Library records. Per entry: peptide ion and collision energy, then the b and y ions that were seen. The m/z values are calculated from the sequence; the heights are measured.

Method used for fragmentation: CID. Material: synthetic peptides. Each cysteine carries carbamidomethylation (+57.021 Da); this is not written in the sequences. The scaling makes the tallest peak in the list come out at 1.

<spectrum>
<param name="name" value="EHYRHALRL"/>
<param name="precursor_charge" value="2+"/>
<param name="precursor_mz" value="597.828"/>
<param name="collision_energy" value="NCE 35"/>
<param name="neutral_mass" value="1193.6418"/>
<ms2>
<ion mz="267.109" intensity="0.03" assignment="b2"/>
<ion mz="288.203" intensity="0.01" assignment="y2"/>
<ion mz="305.195" intensity="0.01" assignment="y5²⁺"/>
<ion mz="397.688" intensity="0.02" assignment="b6²⁺"/>
<ion mz="401.287" intensity="0.04" assignment="y3"/>
<ion mz="430.172" intensity="0.03" assignment="b3"/>
<ion mz="454.230" intensity="0.05" assignment="b7²⁺"/>
<ion mz="464.777" intensity="0.02" assignment="y7²⁺"/>
<ion mz="472.324" intensity="0.05" assignment="y4"/>
<ion mz="532.281" intensity="0.47" assignment="b8²⁺"/>
<ion mz="533.307" intensity="1.00" assignment="y8²⁺"/>
<ion mz="586.273" intensity="0.11" assignment="b4"/>
<ion mz="609.383" intensity="0.15" assignment="y5"/>
<ion mz="723.332" intensity="0.03" assignment="b5"/>
<ion mz="907.453" intensity="0.04" assignment="b7"/>
</ms2>
</spectrum>

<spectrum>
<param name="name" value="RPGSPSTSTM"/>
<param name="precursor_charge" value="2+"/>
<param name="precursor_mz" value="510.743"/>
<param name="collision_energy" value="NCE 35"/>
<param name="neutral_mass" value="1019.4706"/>
<ms2>
<ion mz="150.058" intensity="0.10" assignment="y1"/>
<ion mz="251.106" intensity="0.40" assignment="y2"/>
<ion mz="254.161" intensity="0.17" assignment="b2"/>
<ion mz="311.183" intensity="0.01" assignment="b3"/>
<ion mz="338.138" intensity="0.06" assignment="y3"/>
<ion mz="342.177" intensity="0.01" assignment="b7²⁺"/>
<ion mz="385.693" intensity="0.05" assignment="b8²⁺"/>
<ion mz="398.215" intensity="0.32" assignment="b4"/>
<ion mz="436.217" intensity="1.00" assignment="b9²⁺"/>
<ion mz="439.186" intensity="0.52" assignment="y4"/>
<ion mz="495.267" intensity="0.30" assignment="b5"/>
<ion mz="526.218" intensity="0.01" assignment="y5"/>
<ion mz="582.299" intensity="0.18" assignment="b6"/>
<ion mz="623.271" intensity="0.24" assignment="y6"/>
<ion mz="683.347" intensity="0.40" assignment="b7"/>
<ion mz="710.303" intensity="0.01" assignment="y7"/>
<ion mz="767.324" intensity="0.13" assignment="y8"/>
<ion mz="770.379" intensity="0.63" assignment="b8"/>
<ion mz="864.377" intensity="0.01" assignment="y9"/>
<ion mz="871.427" intensity="0.55" assignment="b9"/>
</ms2>
</spectrum>

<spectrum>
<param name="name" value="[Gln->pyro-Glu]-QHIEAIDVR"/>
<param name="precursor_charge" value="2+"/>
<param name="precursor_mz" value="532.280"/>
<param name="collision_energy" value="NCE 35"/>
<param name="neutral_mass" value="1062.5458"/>
<ms2>
<ion mz="175.119" intensity="0.06" assignment="y1"/>
<ion mz="249.098" intensity="0.80" assignment="b2"/>
<ion mz="274.187" intensity="0.44" assignment="y2"/>
<ion mz="362.182" intensity="0.49" assignment="b3"/>
<ion mz="389.214" intensity="0.76" assignment="y3"/>
<ion mz="408.235" intensity="0.02" assignment="y7²⁺"/>
<ion mz="445.224" intensity="0.01" assignment="b8²⁺"/>
<ion mz="476.764" intensity="0.02" assignment="y8²⁺"/>
<ion mz="491.225" intensity="0.61" assignment="b4"/>
<ion mz="502.298" intensity="0.54" assignment="y4"/>
<ion mz="562.262" intensity="0.72" assignment="b5"/>
<ion mz="573.336" intensity="0.71" assignment="y5"/>
<ion mz="675.346" intensity="0.30" assignment="b6"/>
<ion mz="702.378" intensity="1.00" assignment="y6"/>
<ion mz="790.373" intensity="0.37" assignment="b7"/>
<ion mz="815.462" intensity="0.52" assignment="y7"/>
<ion mz="889.441" intensity="0.04" assignment="b8"/>
</ms2>
</spectrum>

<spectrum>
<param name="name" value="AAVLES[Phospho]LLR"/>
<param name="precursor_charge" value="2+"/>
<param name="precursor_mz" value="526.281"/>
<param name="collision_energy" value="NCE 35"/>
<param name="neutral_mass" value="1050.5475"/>
<ms2>
<ion mz="175.119" intensity="0.34" assignment="y1"/>
<ion mz="242.150" intensity="0.45" assignment="b3"/>
<ion mz="284.646" intensity="0.10" assignment="y4²⁺"/>
<ion mz="288.203" intensity="0.32" assignment="y2"/>
<ion mz="349.168" intensity="0.05" assignment="y5²⁺"/>
<ion mz="355.234" intensity="0.28" assignment="b4"/>
<ion mz="401.287" intensity="0.47" assignment="y3"/>
<ion mz="405.710" intensity="0.36" assignment="y6²⁺"/>
<ion mz="455.244" intensity="1.00" assignment="y7²⁺"/>
<ion mz="484.277" intensity="0.78" assignment="b5"/>
<ion mz="490.762" intensity="0.48" assignment="y8²⁺"/>
<ion mz="568.285" intensity="0.29" assignment="y4"/>
<ion mz="651.275" intensity="0.11" assignment="b6"/>
<ion mz="697.328" intensity="0.60" assignment="y5"/>
<ion mz="764.359" intensity="0.08" assignment="b7"/>
<ion mz="810.412" intensity="0.94" assignment="y6"/>
<ion mz="877.443" intensity="0.12" assignment="b8"/>
<ion mz="909.481" intensity="0.15" assignment="y7"/>
</ms2>
</spectrum>

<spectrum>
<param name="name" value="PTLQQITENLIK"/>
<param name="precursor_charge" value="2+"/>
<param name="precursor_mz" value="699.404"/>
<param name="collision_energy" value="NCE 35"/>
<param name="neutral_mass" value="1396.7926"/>
<ms2>
<ion mz="199.108" intensity="0.02" assignment="b2"/>
<ion mz="260.197" intensity="0.07" assignment="y2"/>
<ion mz="312.192" intensity="0.07" assignment="b3"/>
<ion mz="359.211" intensity="0.01" assignment="y6²⁺"/>
<ion mz="373.281" intensity="0.05" assignment="y3"/>
<ion mz="415.753" intensity="0.02" assignment="y7²⁺"/>
<ion mz="440.250" intensity="0.17" assignment="b4"/>
<ion mz="479.782" intensity="0.01" assignment="y8²⁺"/>
<ion mz="487.324" intensity="0.26" assignment="y4"/>
<ion mz="543.811" intensity="0.05" assignment="y9²⁺"/>
<ion mz="568.309" intensity="0.31" assignment="b5"/>
<ion mz="600.353" intensity="0.23" assignment="y10²⁺"/>
<ion mz="616.366" intensity="0.21" assignment="y5"/>
<ion mz="650.877" intensity="0.11" assignment="y11²⁺"/>
<ion mz="681.393" intensity="1.00" assignment="b6"/>
<ion mz="717.414" intensity="0.64" assignment="y6"/>
<ion mz="782.441" intensity="0.11" assignment="b7"/>
<ion mz="830.498" intensity="0.58" assignment="y7"/>
<ion mz="911.483" intensity="0.12" assignment="b8"/>
<ion mz="958.557" intensity="0.64" assignment="y8"/>
<ion mz="1025.526" intensity="0.11" assignment="b9"/>
<ion mz="1086.615" intensity="0.46" assignment="y9"/>
<ion mz="1138.610" intensity="0.23" assignment="b10"/>
<ion mz="1199.699" intensity="0.28" assignment="y10"/>
<ion mz="1251.694" intensity="0.25" assignment="b11"/>
<ion mz="1300.747" intensity="0.09" assignment="y11"/>
</ms2>
</spectrum>

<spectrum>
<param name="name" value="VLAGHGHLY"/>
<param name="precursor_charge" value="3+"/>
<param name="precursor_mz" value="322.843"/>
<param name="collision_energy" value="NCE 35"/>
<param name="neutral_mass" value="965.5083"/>
<ms2>
<ion mz="182.081" intensity="0.05" assignment="y1"/>
<ion mz="213.160" intensity="0.12" assignment="b2"/>
<ion mz="295.165" intensity="0.02" assignment="y2"/>
<ion mz="313.656" intensity="0.03" assignment="y5²⁺"/>
<ion mz="336.682" intensity="0.02" assignment="b7²⁺"/>
<ion mz="342.167" intensity="0.02" assignment="y6²⁺"/>
<ion mz="377.685" intensity="1.00" assignment="y7²⁺"/>
<ion mz="393.224" intensity="0.08" assignment="b8²⁺"/>
<ion mz="434.227" intensity="0.46" assignment="y8²⁺"/>
</ms2>
</spectrum>

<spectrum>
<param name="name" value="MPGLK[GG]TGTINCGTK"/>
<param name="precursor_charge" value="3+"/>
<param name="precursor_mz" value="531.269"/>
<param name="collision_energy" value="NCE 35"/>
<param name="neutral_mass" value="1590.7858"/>
<ms2>
<ion mz="229.101" intensity="0.11" assignment="b2"/>
<ion mz="286.122" intensity="0.02" assignment="b3"/>
<ion mz="290.131" intensity="0.01" assignment="y5²⁺"/>
<ion mz="305.182" intensity="0.05" assignment="y3"/>
<ion mz="321.176" intensity="0.04" assignment="b5²⁺"/>
<ion mz="346.673" intensity="0.06" assignment="y6²⁺"/>
<ion mz="371.699" intensity="0.09" assignment="b6²⁺"/>
<ion mz="397.197" intensity="0.05" assignment="y7²⁺"/>
<ion mz="399.206" intensity="0.08" assignment="b4"/>
<ion mz="400.210" intensity="0.04" assignment="b7²⁺"/>
<ion mz="425.708" intensity="0.05" assignment="y8²⁺"/>
<ion mz="450.734" intensity="0.12" assignment="b8²⁺"/>
<ion mz="465.213" intensity="0.14" assignment="y4"/>
<ion mz="476.232" intensity="0.08" assignment="y9²⁺"/>
<ion mz="507.276" intensity="0.17" assignment="b9²⁺"/>
<ion mz="564.297" intensity="0.22" assignment="b10²⁺"/>
<ion mz="579.255" intensity="0.44" assignment="y5"/>
<ion mz="597.301" intensity="0.08" assignment="y10²⁺"/>
<ion mz="641.344" intensity="0.07" assignment="b5"/>
<ion mz="644.313" intensity="0.07" assignment="b11²⁺"/>
<ion mz="653.843" intensity="0.05" assignment="y11²⁺"/>
<ion mz="672.824" intensity="0.02" assignment="b12²⁺"/>
<ion mz="682.354" intensity="0.66" assignment="y12²⁺"/>
<ion mz="692.340" intensity="0.24" assignment="y6"/>
<ion mz="723.347" intensity="0.07" assignment="b13²⁺"/>
<ion mz="730.880" intensity="1.00" assignment="y13²⁺"/>
<ion mz="742.392" intensity="0.04" assignment="b6"/>
<ion mz="793.387" intensity="0.08" assignment="y7"/>
<ion mz="799.413" intensity="0.05" assignment="b7"/>
<ion mz="850.409" intensity="0.08" assignment="y8"/>
<ion mz="900.461" intensity="0.03" assignment="b8"/>
<ion mz="951.456" intensity="0.04" assignment="y9"/>
</ms2>
</spectrum>

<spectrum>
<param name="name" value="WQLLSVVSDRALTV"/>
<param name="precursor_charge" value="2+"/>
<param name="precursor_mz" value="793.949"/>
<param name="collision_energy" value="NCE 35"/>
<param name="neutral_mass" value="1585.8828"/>
<ms2>
<ion mz="315.145" intensity="0.36" assignment="b2"/>
<ion mz="332.218" intensity="0.03" assignment="y3"/>
<ion mz="403.255" intensity="0.01" assignment="y4"/>
<ion mz="428.229" intensity="0.35" assignment="b3"/>
<ion mz="430.745" intensity="0.02" assignment="y8²⁺"/>
<ion mz="480.280" intensity="0.02" assignment="y9²⁺"/>
<ion mz="523.796" intensity="0.02" assignment="y10²⁺"/>
<ion mz="541.313" intensity="0.20" assignment="b4"/>
<ion mz="559.356" intensity="0.15" assignment="y5"/>
<ion mz="580.338" intensity="0.01" assignment="y11²⁺"/>
<ion mz="592.825" intensity="0.11" assignment="b10²⁺"/>
<ion mz="628.345" intensity="0.82" assignment="b5"/>
<ion mz="674.383" intensity="0.25" assignment="y6"/>
<ion mz="684.885" intensity="0.41" assignment="b12²⁺"/>
<ion mz="700.909" intensity="0.02" assignment="y13²⁺"/>
<ion mz="727.414" intensity="0.26" assignment="b6"/>
<ion mz="735.409" intensity="0.49" assignment="b13²⁺"/>
<ion mz="761.415" intensity="0.86" assignment="y7"/>
<ion mz="826.482" intensity="0.11" assignment="b7"/>
<ion mz="860.484" intensity="1.00" assignment="y8"/>
<ion mz="913.514" intensity="0.04" assignment="b8"/>
<ion mz="959.552" intensity="0.38" assignment="y9"/>
<ion mz="1028.541" intensity="0.13" assignment="b9"/>
<ion mz="1046.584" intensity="0.90" assignment="y10"/>
<ion mz="1159.668" intensity="0.43" assignment="y11"/>
<ion mz="1184.642" intensity="0.18" assignment="b10"/>
<ion mz="1255.679" intensity="0.26" assignment="b11"/>
<ion mz="1272.752" intensity="0.63" assignment="y12"/>
<ion mz="1368.763" intensity="0.64" assignment="b12"/>
</ms2>
</spectrum>